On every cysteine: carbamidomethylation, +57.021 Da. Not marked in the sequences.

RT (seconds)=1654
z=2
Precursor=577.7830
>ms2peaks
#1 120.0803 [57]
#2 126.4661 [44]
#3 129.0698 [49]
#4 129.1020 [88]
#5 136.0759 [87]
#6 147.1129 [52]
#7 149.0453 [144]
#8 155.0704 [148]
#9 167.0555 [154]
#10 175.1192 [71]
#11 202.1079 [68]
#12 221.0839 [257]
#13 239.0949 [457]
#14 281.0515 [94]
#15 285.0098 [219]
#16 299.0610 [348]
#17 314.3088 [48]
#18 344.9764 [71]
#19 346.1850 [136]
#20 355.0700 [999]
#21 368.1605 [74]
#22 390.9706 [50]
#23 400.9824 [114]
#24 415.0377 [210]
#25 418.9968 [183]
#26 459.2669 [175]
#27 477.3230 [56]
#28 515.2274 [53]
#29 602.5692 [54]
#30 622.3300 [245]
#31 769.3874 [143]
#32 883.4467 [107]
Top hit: EAANFYIGNR, probability 0.99
Modified residues: none
Calculated monoisotopic mass: 1153.5516 Da
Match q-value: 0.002
Order not fixed by the main ion series: E1-A3, G8-N9
Interpreted peaks: 120.0803 Imm-F; 136.0759 Imm-Y; 175.1192 y1; 346.1850 y3; 368.1605 b4-H2O; 459.2669 y4; 515.2274 b5-H2O; 622.3300 y5; 769.3874 y6; 883.4467 y7

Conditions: Peptides were generated by digestion with trypsin. Fragmentation was carried out by HCD, with LTQ Orbitrap Elite as the instrument.